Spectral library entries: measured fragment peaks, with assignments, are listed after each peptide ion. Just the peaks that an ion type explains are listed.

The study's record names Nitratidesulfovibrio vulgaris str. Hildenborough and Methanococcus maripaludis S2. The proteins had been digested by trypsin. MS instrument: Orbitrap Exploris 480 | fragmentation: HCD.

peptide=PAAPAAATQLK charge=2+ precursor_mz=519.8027
1) 129.103	45 [y1-H2O]
2) 130.086	23 [y1-NH3]
3) 141.102	326 [a2]
4) 147.113	58 [y1]
5) 169.097	822 [b2]
6) 212.140	19 [a3]
7) 230.114	13 [TQ internal]
8) 240.135	566 [b3]
9) 260.199	28 [y2]
10) 311.171	49 [AAPA internal]
11) 337.189	15 [b4]
12) 370.246	17 [y3-H2O]
13) 371.231	17 [y3-NH3]
14) 388.256	36 [y3]
15) 400.238	394 [y8^2]
16) 408.224	22 [b5]
17) 412.220	25 [PAAAT internal]
18) 414.235	13 [ATQL internal]
19) 435.757	87 [y9^2]
20) 479.260	21 [b6]
21) 489.304	92 [y4]
22) 540.280	65 [PAAATQ internal]
23) 550.301	16 [b7]
24) 560.341	89 [y5]
25) 631.380	160 [y6]
26) 702.417	183 [y7]
27) 761.402	11 [b9-H2O]
28) 779.405	20 [b9]
29) 781.457	28 [y8-H2O]
30) 782.451	24 [y8-NH3]
31) 799.469	999 [y8]
32) 852.495	15 [y9-H2O]
33) 870.508	308 [y9]
34) 941.545	212 [y10]
Confidence: 99%

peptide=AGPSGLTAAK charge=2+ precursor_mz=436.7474
1) 101.071	49 [a2]
2) 129.067	69 [b2]
3) 129.103	999 [y1-H2O]
4) 130.087	195 [y1-NH3]
5) 147.113	328 [y1]
6) 201.124	151 [y2-NH3]
7) 218.151	64 [y2]
8) 226.119	39 [b3]
9) 240.135	104 [SGL-H2O internal]
10) 244.131	93 [TAA internal]
11) 258.147	52 [SGL internal]
12) 295.143	41 [b4-H2O]
13) 355.199	51 [PSGL internal]
14) 357.215	57 [LTAA internal]
15) 372.717	577 [y8^2]
16) 392.225	51 [y9-H2O^2]
17) 401.229	64 [y9^2]
18) 427.744	96 [parent-H2O^2]
19) 560.343	184 [y6]
20) 629.360	40 [y7-H2O]
21) 647.372	355 [y7]
22) 744.429	105 [y8]
23) 801.445	31 [y9]
Confidence: 99%